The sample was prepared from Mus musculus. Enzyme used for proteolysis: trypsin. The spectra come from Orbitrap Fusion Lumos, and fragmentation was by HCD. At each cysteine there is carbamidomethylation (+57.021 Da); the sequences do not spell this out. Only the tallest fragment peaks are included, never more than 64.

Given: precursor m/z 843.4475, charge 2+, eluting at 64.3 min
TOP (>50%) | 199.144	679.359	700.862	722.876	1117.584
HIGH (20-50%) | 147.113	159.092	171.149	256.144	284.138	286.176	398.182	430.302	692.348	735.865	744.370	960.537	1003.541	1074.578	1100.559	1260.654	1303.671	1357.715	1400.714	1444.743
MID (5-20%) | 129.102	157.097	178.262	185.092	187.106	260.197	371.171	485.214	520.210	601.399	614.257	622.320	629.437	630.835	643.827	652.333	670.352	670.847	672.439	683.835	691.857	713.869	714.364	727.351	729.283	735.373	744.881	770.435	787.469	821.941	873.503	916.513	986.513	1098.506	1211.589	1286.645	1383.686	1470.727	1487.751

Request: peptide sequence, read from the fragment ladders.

Precursor (2+) at m/z 843.4475: neutral mass 1684.880 Da.

y ions: C-terminus first, starting mass water plus a proton (19.018):
y1 147.113: +128.095 = K
y2 260.197: +113.084 = L/I
y4 430.302: +170.105 = tentatively A + V, or G + L/I, order unknown
y5 601.399: +171.097 = K(+43.01)
y6 672.439: +71.040 = A
y7 787.469: +115.030 = D
y8 916.513: +129.044 = E
y9 1003.541: +87.028 = S
y10 1117.584: +114.043 = N
y11 1303.671: +186.087 = W
y12 1400.714: +97.043 = P
y13 1487.751: +87.037 = S
The whole peptide (MH+) lies 198.14 above the last y ion, matching perhaps V + V

The b ladder begins at 1.007 (a proton) and is read from the N-terminus:
b2 199.144: +198.137 = perhaps V + V
b3 286.176: +87.032 = S

These steps get as far as <gap 198.137>SPWNSEDAK[Carbamyl]<gap 170.105>LK, leaving the gaps open. Read L as L or I.

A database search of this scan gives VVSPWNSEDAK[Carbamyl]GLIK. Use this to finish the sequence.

Gap 198.137 -> VV (198.137)
Gap 170.105 -> GL (170.106)
The peptide's calculated mass is 1684.878 Da.

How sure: strong
Fragment annotation:
* 129.102 = y1-H2O
* 147.113 = y1
* 157.097 = internal SP-CO
* 159.092 = imm(W)
* 171.149 = a2
* 185.092 = internal SP
* 187.106 = internal VS
* 199.144 = b2
* 256.144 = internal PW-CO
* 260.197 = y2
* 284.138 = internal PW
* 286.176 = b3
* 371.171 = internal SPW
* 398.182 = internal PWN
* 430.302 = y4
* 485.214 = internal SPWN
* 601.399 = y5
* 614.257 = internal PWNSE
* 643.827 = y11-NH3^2
* 652.333 = y11^2
* 672.439 = y6
* 691.857 = y12-H2O^2
* 692.348 = y12-NH3^2
* 700.862 = y12^2
* 729.283 = internal PWNSED
* 735.373 = y13-H2O^2
* 735.865 = y13-NH3^2
* 770.435 = y7-NH3
* 787.469 = y7
* 916.513 = y8
* 986.513 = y9-NH3
* 1003.541 = y9
* 1100.559 = y10-NH3
* 1117.584 = y10
* 1286.645 = y11-NH3
* 1303.671 = y11
* 1383.686 = y12-NH3
* 1400.714 = y12
* 1470.727 = y13-NH3
* 1487.751 = y13